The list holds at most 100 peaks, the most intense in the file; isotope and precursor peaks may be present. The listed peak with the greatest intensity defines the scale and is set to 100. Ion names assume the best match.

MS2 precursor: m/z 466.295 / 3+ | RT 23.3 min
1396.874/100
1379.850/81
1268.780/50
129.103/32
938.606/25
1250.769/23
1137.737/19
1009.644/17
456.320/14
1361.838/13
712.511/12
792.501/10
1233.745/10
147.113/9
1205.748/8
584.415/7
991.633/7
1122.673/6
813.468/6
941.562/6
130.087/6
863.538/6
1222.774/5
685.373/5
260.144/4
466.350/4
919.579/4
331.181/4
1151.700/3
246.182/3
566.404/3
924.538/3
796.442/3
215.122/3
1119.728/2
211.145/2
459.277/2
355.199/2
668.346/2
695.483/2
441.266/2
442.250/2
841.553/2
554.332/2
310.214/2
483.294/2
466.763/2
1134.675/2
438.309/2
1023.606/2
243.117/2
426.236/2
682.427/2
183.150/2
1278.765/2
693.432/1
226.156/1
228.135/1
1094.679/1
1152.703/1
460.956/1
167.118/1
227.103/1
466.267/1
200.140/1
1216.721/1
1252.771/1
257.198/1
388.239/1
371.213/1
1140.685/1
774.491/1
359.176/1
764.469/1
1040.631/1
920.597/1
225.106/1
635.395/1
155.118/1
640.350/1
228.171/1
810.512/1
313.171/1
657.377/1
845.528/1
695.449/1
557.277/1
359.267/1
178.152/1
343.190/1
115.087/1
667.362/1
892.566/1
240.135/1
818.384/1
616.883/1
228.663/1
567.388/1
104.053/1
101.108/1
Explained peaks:
101.108,a1
104.053,M immonium
129.103,y1-H2O
130.087,y1-NH3
147.113,y1
183.150,internal PL-CO
200.140,internal KA
211.145,internal PL
226.156,internal KP
227.103,internal PE
228.171,y2-H2O
228.663,y4 2+
243.117,b2-NH3
246.182,y2
257.198,internal KK
260.144,b2
310.214,internal PLV
331.181,internal MKA
343.190,b6 2+
355.199,internal PEK
359.267,y3
371.213,b3-NH3
388.239,b3
426.236,internal KAPE
438.309,y4-H2O
441.266,b4-H2O
442.250,b4-NH3
456.320,y4
459.277,b4
483.294,internal PEKK
567.388,y5-NH3
584.415,y5
616.883,b11-H2O 2+
657.377,a6
667.362,b6-H2O
668.346,b6-NH3
685.373,b6
693.432,internal PEKKPL
695.483,y6-NH3
712.511,y6
796.442,b7-NH3
813.468,b7
841.553,y7
920.597,y8-H2O
924.538,b8-NH3
938.606,y8
941.562,b8
991.633,y9-H2O
1009.644,y9
1119.728,y10-H2O
1134.675,b10-NH3
1137.737,y10
1151.700,b10
1152.703,b10 13C
1222.774,a11
1233.745,b11-NH3
1250.769,b11
1268.780,y11
1396.874,p
Sequence: KMKAPEKKPLVK
How sure: near certain, 99%
Mods: none
Molecular formula: C64H117N17O15S
Calculated mass: 1395.8636 Da
Neutral mass: 1395.863 Da
Order not shown by the fragments: none

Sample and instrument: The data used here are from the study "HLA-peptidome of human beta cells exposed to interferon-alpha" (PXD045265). Origin (species): Homo sapiens. Conditions of this sample: strain: ECN90 beta-cell line; material: pancreatic beta cells; treatment: interferon-alpha; fraction: even HPLC fractions pool. Digestion protocol: none (no protease). Tandem mass spectra were obtained on Q Exactive HF.